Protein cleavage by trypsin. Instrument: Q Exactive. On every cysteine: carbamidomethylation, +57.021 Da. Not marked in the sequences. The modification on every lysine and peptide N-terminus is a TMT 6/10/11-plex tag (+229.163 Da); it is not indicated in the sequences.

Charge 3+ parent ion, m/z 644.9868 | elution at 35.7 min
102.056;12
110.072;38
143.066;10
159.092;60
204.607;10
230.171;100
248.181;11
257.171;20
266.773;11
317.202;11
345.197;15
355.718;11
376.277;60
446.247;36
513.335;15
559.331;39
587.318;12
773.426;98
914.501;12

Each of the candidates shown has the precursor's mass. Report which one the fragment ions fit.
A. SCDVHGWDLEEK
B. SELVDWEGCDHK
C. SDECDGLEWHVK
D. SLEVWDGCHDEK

B fits best. b and y ions matched: 2 for A, 7 for B, 2 for C and 3 for D.

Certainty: 0.99
Fragment matches: 102.056 is immonium E, 110.072 is immonium H, 159.092 is immonium W, 230.171 is cleaved tag, 257.171 is y2 2+, 317.202 is b1, 376.277 is y1, 446.247 is b2, 513.335 is y2, 559.331 is b3, 773.426 is b5